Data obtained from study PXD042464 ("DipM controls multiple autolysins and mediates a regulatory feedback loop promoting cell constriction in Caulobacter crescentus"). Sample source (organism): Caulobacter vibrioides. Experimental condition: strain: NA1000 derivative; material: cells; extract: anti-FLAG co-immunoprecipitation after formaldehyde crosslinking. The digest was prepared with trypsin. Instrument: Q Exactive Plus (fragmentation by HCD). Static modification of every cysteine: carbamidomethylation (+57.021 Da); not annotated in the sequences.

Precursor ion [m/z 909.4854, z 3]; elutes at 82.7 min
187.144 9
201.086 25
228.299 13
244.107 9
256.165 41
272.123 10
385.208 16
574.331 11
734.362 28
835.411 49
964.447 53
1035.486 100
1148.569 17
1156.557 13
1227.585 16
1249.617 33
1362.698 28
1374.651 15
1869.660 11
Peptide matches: {"LAAEPADAALKDVVLTIAETCAQISR": "90%"}
Formula: C117H200N32O40S | Calculated monoisotopic mass: 2725.4320 Da | Cleavages seen: 10 of 25 | Organism: Caulobacter vibrioides | Measured neutral mass: 2725.434 Da | Residues the ladder does not order: L1-A3, P5-V14, A22-R26
Interpreted peaks: AE internal at 201.086; b3 at 256.165; AAE internal at 272.123; b4 at 385.208; y5 at 574.331; y6 at 734.362; y7 at 835.411; y8 at 964.447; y9 at 1035.486; y10 at 1148.569; y11 at 1249.617; y12 at 1362.698